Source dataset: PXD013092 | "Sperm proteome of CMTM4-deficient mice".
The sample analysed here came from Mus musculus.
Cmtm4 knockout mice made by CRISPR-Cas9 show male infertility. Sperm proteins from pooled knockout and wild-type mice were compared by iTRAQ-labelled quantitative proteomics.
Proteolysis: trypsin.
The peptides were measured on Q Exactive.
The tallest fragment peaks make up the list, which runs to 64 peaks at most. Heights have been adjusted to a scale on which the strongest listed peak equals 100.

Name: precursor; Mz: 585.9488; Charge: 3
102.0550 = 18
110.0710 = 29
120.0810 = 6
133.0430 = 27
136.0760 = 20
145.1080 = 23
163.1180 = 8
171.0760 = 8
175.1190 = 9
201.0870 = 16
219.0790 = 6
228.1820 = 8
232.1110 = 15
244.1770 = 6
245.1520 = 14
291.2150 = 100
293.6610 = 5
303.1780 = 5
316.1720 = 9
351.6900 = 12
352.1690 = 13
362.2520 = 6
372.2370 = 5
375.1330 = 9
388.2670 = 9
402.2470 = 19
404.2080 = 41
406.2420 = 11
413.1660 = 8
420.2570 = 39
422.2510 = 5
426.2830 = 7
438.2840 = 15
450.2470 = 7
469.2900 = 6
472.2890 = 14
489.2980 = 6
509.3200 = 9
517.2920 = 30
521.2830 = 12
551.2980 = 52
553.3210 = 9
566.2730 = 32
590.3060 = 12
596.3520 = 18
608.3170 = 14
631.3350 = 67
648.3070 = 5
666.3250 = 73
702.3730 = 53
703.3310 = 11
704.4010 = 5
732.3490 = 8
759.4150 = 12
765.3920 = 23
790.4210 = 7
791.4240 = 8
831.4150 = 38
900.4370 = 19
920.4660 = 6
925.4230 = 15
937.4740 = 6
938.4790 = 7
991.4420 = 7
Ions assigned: 102.0550: imm E, 133.0430: imm C(cam), 145.1080: cleaved tag, 201.0870: int(AE), 244.1770: b1, 291.2150: y1, 375.1330: int(C[+57.0215]VD), 402.2470: y2-H2O, 404.2080: b2, 420.2570: y2, 489.2980: a3, 517.2920: b3, 551.2980: y3, 631.3350: b4, 666.3250: y4, 702.3730: b5, 765.3920: y5, 831.4150: b6, 925.4230: y6, 991.4420: b7
ID: [+144.1021]-VC[+57.0215]INAEC[+57.0215]VDMEK[+144.1021]
How sure: 0.99
Alternative assignments: none close
Modified residues: an iTRAQ 4-plex tag on the N-terminus, carbamidomethylation on C2, carbamidomethylation on C7 and an iTRAQ 4-plex tag on K12
Formula: C66[13C]6H122N18[15N]2O24S3
Theoretical neutral mass: 1754.8245 Da
Error: +0.0 ppm
Share of listed intensity explained: 59%
Cleavages seen: 11 of 11
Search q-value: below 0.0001
Species: Mus musculus